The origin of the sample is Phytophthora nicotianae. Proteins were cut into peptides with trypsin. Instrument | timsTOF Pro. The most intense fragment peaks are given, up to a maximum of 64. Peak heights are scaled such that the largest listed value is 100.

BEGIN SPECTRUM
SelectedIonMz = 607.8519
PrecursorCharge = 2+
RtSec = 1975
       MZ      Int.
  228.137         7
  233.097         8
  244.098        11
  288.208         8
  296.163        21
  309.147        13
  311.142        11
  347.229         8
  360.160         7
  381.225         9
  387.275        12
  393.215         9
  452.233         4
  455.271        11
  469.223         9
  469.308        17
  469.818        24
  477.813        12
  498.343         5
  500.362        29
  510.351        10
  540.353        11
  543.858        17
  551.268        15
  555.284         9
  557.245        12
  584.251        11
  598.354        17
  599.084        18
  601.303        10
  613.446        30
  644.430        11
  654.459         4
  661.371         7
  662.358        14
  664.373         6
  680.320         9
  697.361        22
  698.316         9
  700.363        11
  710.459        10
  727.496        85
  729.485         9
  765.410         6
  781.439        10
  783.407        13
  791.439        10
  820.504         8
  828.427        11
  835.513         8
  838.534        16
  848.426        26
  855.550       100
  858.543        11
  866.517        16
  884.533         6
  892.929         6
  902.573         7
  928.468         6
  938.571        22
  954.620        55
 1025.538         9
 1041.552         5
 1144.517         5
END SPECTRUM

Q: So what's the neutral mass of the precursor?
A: 1213.689 Da, calculated as (m/z − 1.00728) × 2.

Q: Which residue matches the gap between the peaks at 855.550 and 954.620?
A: A residue mass of 99.068, that of valine (V), matches the observed gap of 99.070.

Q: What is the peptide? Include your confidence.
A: EMVQNLLVLR, probability 0.99

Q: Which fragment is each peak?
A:
288.208 y2
387.275 y3
500.362 y4
613.446 y5
727.496 y6
855.550 y7
954.620 y8
477.813 y8++
360.160 b3
828.427 b7
710.459 y6-NH3
838.534 y7-NH3
584.251 b5-H2O
698.316 b6-NH3
233.097 a2
228.137 VQ internal